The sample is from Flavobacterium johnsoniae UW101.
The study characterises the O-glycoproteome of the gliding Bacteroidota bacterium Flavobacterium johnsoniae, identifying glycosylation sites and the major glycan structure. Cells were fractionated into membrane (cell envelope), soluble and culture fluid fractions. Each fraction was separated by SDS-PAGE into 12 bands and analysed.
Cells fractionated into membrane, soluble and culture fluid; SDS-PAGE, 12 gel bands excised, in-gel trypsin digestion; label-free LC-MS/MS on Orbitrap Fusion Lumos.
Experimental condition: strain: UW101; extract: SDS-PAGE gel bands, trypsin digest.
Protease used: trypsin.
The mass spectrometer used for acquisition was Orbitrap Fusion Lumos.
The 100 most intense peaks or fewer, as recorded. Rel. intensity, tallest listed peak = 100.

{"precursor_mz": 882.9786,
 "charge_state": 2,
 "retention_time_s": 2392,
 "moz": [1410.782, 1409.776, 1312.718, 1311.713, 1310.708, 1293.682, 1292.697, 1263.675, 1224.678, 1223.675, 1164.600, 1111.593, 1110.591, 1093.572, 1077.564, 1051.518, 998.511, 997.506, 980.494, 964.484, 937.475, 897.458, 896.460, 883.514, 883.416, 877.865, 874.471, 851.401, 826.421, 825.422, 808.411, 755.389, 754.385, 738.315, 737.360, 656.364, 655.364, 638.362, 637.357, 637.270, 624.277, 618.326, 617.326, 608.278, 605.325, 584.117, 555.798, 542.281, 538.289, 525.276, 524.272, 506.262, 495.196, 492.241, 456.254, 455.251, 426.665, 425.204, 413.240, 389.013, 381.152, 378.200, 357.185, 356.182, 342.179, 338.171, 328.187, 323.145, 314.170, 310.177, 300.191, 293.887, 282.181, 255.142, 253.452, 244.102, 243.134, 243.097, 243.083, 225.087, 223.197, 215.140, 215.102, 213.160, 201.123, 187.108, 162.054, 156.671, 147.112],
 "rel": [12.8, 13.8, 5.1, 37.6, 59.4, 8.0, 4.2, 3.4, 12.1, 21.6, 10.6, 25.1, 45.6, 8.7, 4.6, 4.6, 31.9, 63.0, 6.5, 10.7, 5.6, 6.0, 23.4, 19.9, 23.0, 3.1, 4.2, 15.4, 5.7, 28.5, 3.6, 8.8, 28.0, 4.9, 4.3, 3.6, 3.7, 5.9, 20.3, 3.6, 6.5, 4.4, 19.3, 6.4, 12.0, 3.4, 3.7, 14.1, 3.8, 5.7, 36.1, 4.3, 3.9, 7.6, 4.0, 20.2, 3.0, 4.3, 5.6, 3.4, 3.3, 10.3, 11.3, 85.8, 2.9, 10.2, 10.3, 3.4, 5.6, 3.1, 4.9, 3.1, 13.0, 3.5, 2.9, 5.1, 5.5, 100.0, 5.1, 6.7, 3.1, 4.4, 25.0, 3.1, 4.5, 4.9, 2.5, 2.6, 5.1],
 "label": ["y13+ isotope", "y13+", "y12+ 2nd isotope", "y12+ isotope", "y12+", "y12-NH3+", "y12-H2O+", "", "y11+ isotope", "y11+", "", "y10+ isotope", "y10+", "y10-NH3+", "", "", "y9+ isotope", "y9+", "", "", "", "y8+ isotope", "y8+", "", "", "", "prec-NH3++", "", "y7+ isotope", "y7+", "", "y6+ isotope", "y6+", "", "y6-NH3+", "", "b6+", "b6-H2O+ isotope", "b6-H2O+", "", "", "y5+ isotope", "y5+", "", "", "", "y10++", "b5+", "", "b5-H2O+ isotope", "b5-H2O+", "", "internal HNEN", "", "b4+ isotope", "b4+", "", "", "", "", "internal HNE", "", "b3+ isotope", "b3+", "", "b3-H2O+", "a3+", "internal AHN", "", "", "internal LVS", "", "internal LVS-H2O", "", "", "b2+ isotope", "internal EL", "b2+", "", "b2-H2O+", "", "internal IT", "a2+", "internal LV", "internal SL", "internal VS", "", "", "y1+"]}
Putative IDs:
  (ac)-AELVSLITAAHNENIK (90%)
Modifications: acetylation on the N-terminus
Formula: C77H129N21O26
Precursor mass error: +0.5 ppm
Protein match: Candidate alpha amylase Glycoside hydrolase family 13 (Fjoh_1948, A5FII4)
Protein positions: 147-162